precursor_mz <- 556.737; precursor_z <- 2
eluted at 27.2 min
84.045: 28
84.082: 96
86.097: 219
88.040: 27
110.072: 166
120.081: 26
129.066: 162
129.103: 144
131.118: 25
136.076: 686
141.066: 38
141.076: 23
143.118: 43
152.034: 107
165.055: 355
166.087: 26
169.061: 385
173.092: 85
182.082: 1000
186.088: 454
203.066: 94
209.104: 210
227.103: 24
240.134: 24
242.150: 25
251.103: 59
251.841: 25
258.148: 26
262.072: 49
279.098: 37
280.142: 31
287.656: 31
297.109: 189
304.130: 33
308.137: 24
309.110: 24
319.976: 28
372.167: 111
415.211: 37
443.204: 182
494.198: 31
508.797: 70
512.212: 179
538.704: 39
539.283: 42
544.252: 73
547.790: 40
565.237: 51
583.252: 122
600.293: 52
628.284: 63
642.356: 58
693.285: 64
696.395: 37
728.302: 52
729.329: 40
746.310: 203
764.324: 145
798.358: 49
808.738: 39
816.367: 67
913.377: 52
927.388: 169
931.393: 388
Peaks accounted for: y1 = 182.082; y2 = 297.109; y6 = 693.285; y7 = 764.324; y8 = 927.388; b2 = 186.088; b6 = 628.284; b7 = 729.329; b8 = 816.367; b9 = 931.393; y2-H2O = 279.098; y7-H2O = 746.310; b2-NH3 = 169.061; b8-H2O = 798.358; b9-H2O = 913.377; a6 = 600.293; internal AT = 173.092; internal SD = 203.066; internal AH = 209.104; internal AHA = 280.142; internal YAH = 372.167; internal YAHA = 443.204; imm. Q-NH3 = 84.045; imm. D = 88.040; imm. H = 110.072; imm. Y = 136.076
Peptide: GQYAHATSDY (99%)
Molecular formula: C48H65N13O18; Monoisotopic mass: 1111.4571 Da; Bond coverage: 7 of 9; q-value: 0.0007; Source protein: Prickle-like protein 1 (PRICKLE1, Q96MT3); Measured neutral mass: 1111.459 Da; Order not fixed by the main ion series: G1-Q2, H5-A6

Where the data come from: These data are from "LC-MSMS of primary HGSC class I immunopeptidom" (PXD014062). The biological material was derived from Homo sapiens. Survey of the MHC class I immunopeptidome of primary high-grade serous ovarian cancer tumors to find tumor-specific antigens, including those from non-exonic and aberrantly expressed sequences. Each tumor was analysed separately, with some tumors injected twice; there are no treatment or control groups. The peptides went into the measurement without being digested by a protease. The spectra were recorded on Q Exactive HF.